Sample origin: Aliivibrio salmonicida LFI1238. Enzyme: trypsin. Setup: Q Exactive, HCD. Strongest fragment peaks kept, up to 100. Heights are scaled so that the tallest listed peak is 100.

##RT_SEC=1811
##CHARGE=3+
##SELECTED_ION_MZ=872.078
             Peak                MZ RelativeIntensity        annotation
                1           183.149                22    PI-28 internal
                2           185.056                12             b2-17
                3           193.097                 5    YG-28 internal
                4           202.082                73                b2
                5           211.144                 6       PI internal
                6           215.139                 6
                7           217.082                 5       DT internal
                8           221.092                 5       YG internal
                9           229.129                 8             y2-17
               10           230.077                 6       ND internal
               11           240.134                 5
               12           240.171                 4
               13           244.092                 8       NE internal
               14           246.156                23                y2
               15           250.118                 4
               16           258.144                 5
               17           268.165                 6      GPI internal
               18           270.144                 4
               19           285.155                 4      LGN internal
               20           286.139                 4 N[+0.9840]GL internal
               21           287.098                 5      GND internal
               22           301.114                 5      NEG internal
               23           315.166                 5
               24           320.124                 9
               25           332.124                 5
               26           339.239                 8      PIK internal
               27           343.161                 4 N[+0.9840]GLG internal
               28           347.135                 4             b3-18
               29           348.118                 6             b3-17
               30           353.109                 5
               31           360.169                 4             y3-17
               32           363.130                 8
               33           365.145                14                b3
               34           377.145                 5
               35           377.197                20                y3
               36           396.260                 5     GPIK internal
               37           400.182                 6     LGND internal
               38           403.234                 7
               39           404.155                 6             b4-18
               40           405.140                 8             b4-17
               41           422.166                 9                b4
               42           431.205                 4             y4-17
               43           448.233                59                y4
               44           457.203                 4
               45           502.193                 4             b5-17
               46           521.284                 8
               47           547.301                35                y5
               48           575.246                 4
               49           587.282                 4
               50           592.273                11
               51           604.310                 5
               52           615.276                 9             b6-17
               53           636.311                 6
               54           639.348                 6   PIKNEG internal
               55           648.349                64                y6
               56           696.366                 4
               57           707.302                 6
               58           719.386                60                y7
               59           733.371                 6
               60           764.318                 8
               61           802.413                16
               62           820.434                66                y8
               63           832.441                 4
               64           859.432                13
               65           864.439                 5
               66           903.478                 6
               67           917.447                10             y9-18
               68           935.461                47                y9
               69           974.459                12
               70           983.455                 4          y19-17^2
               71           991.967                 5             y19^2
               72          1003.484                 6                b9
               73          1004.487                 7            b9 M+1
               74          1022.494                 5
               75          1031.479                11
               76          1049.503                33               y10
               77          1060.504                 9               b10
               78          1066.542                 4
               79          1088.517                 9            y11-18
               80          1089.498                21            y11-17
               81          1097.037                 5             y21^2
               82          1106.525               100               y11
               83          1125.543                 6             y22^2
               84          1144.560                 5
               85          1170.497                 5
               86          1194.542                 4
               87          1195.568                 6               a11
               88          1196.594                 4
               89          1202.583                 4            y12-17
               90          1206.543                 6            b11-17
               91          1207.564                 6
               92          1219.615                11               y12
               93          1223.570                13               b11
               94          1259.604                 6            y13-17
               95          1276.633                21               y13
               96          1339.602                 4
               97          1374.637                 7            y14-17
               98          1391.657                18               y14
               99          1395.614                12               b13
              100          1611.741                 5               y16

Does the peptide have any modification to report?
Yes. Modification(s): deamidation on N12.

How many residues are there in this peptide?
25 residues in total.

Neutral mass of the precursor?
The neutral mass is 2613.212 Da, from (m/z − 1.00728) × 3.

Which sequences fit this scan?
  SNYGPIKNEGYN[+0.9840]GLGNDTATVAMAR (prob. 0.99)

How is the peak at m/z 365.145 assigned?
m/z 365.145, ion b3, the first 3 residues (SNY), charge 1+.

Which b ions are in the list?
b2, b3, b4, b9, b10, b11 and b13.